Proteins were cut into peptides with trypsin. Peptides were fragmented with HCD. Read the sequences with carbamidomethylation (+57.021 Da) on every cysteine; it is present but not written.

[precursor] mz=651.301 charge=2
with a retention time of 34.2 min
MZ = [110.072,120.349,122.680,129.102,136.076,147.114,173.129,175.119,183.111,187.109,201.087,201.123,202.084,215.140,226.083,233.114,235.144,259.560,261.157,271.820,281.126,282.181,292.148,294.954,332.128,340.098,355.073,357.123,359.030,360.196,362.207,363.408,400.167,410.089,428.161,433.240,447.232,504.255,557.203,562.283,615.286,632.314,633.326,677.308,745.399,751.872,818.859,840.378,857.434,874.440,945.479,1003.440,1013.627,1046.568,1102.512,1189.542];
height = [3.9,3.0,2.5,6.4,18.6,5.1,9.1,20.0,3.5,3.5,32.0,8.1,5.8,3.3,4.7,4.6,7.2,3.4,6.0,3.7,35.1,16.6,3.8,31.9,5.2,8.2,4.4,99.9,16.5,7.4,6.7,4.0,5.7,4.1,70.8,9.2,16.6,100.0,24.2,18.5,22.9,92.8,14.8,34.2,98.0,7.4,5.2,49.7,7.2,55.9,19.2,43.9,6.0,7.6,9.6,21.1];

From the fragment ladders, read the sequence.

In neutral form, the 2+ precursor at m/z 651.301 has a mass of 1300.587 Da.

Here is the y series, read from the C-terminus and starting from water plus a proton (19.018):
y1 175.119: +156.101 = R
y3 360.196: +185.077 = a gap, perhaps A + N, or G + Q
y4 447.232: +87.036 = S
y5 504.255: +57.023 = G
y6 632.314: +128.059 = Q
y7 745.399: +113.085 = L/I
y8 874.440: +129.041 = E
y9 945.479: +71.039 = A
From the end of the y ladder to the whole peptide (MH+): 356.12 = a gap, not read here

For the b series, read from the N-terminus and start from a proton (1.007):
b(n) 226.083: +225.076 = a gap, not read here
b(n) 357.123: +131.040 = M
b(n) 428.161: +71.038 = A
b(n) 557.203: +129.042 = E

The steps fix <gap 225.076>MAELQGS<gap 185.077>R, where a mass stands for residues that they leave open. L = Leu or Ile.

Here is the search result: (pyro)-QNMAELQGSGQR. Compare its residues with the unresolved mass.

Gap 225.076 -> (pyro)-QN (225.075)
Gap 185.077 -> GQ (185.080)
Its calculated mass is 1300.583 Da, and the precursor gives 1300.587.

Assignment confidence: confident, 99%
Peaks accounted for: 175.119 = y1 | 360.196 = y3 | 447.232 = y4 | 504.255 = y5 | 632.314 = y6 | 745.399 = y7 | 874.440 = y8 | 945.479 = y9 | 226.083 = b2 | 357.123 = b3 | 428.161 = b4 | 557.203 = b5 | 615.286 = y6-NH3 | 340.098 = b3-NH3 | 400.167 = a4 | 201.087 = internal AE | 202.084 = internal GSG | 332.128 = internal MAE